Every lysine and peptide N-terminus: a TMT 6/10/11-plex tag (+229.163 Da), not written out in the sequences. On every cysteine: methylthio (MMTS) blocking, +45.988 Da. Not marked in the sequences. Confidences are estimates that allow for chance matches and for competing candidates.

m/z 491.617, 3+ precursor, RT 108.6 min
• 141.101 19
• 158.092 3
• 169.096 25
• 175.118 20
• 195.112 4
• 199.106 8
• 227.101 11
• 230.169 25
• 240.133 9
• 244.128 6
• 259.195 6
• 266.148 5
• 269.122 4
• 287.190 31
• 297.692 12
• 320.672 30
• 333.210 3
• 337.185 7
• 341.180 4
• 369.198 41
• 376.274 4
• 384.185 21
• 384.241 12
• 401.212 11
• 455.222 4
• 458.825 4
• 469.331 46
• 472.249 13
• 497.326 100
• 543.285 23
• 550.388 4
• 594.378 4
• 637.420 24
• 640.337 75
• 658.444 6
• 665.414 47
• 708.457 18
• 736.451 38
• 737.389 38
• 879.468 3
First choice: GPLPAAPPAAPER
Probability: 99%
Modifications: only the fixed ones | Molecular formula: C64[13C]4H110N17[15N]O18 | Matched intensity: 94% | Protein: Reticulon-4 (Rtn4, Q9JK11) | Position in protein: 92-104 | Taxon: Rattus norvegicus | Neutral mass: 1471.829 Da | Order not fixed by the main ion series: P11-E12
Annotated peaks:
ion	m/z
PA-CO internal	141.101
y1-NH3+	158.092
PA internal	169.096
y1+	175.118
PP internal	195.112
PE-CO internal	199.106
PE internal	227.101
tag ion	230.169
PAA internal	240.133
a1+	259.195
APP internal	266.148
b1+	287.190
y6++	320.672
PAAP internal	337.185
y7++	369.198
y3-NH3+	384.185
b2+	384.241
y3+	401.212
y4-NH3+	455.222
a3+	469.331
y4+	472.249
b3+	497.326
y5+	543.285
b4+	594.378
a5+	637.420
y6+	640.337
b5+	665.414
a6+	708.457
b6+	736.451
y7+	737.389
y9+	879.468

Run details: Species listed for the study: Mus musculus and Rattus norvegicus. Protease for the digest: trypsin. Instrument | Q Exactive HF.